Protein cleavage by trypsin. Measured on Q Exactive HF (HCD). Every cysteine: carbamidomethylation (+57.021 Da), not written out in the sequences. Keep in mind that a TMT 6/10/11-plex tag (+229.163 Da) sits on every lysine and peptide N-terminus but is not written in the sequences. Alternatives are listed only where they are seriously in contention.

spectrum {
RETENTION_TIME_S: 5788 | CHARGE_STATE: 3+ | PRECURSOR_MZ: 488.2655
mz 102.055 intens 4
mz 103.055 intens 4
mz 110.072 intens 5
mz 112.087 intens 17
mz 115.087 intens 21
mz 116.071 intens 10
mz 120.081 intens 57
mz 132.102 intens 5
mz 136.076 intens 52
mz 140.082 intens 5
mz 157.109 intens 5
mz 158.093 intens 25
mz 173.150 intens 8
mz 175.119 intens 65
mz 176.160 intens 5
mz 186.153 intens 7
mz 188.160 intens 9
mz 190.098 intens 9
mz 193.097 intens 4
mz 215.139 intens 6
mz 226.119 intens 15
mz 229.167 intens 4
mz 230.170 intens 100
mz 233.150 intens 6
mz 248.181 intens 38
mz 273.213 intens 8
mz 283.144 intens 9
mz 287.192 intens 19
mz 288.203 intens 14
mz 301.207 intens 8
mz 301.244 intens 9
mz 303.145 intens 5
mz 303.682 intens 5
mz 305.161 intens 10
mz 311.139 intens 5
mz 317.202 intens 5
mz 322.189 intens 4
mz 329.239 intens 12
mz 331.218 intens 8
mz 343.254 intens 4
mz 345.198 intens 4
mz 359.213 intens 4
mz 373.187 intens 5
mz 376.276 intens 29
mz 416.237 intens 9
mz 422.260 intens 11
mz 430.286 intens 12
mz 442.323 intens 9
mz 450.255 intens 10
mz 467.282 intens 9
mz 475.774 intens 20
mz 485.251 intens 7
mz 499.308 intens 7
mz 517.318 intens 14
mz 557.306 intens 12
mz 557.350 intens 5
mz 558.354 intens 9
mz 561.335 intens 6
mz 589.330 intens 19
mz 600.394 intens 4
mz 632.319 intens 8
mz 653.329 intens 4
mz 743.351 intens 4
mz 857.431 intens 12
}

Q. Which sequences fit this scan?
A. {"GYRPQFYFR": "very strong, 99%"}

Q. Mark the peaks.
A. intact tag (230.170), y1 (175.119), immonium F (120.081), immonium Y (136.076), y1-NH3 (158.093), b3-NH3 (589.330), b1 (287.192), immonium R-NH3 (112.087), y6 (857.431), a2 (422.260), b2 (450.255), y2-NH3 (305.161), b5(2+) (416.237), y4 (632.319), y3 (485.251), y1-H2O (157.109), b3(2+) (303.682), PQF internal (373.187), y2 (322.189), y5-NH3 (743.351)

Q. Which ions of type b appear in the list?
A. b1, b2, b3 and b5.

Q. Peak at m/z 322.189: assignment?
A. m/z 322.189 = y2; the last 2 residues (FR), charge 1+.

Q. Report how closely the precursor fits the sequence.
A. Using the theoretical m/z of 488.2646, one obtains an error of +1.8 ppm.